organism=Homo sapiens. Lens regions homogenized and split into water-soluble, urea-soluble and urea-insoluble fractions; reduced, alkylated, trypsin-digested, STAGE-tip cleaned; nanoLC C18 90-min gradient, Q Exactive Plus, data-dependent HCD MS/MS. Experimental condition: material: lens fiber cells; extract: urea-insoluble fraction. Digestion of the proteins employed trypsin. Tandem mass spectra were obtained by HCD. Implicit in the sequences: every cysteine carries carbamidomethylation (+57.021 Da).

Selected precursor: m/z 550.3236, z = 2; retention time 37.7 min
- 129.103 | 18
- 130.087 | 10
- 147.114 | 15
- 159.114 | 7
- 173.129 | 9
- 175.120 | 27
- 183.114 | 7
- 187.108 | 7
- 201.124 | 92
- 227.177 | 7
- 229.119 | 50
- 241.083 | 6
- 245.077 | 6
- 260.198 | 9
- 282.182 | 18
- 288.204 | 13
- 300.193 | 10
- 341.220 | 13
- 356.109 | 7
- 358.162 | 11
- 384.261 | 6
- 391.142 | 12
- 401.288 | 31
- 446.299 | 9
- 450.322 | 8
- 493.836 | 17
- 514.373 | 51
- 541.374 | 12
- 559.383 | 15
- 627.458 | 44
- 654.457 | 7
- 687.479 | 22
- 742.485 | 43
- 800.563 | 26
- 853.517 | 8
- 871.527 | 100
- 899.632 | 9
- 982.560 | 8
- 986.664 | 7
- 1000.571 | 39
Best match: VQ(deam)EDIILLR
Assignment confidence: almost certain, 99%
Alternatives: none in contention
Calculated mass: 1098.6285 Da; Share of listed intensity explained: 66%; Cleavages seen: 8 of 8; From protein: Lactase-like protein (LCTL, Q6UWM7); Residues: 93-101
Fragment matches: y(1) (175.120); y(2) (288.204); y(3) (401.288); y(4) (514.373); y(5) (627.458); y(6) (742.485); y(7) (871.527); y(8) (1000.571); b(2) (229.119); b(3) (358.162); y(3)-NH3 (384.261); y(7)-H2O (853.517); y(8)-H2O (982.560); a(2) (201.124); internal II (227.177); internal ED (245.077)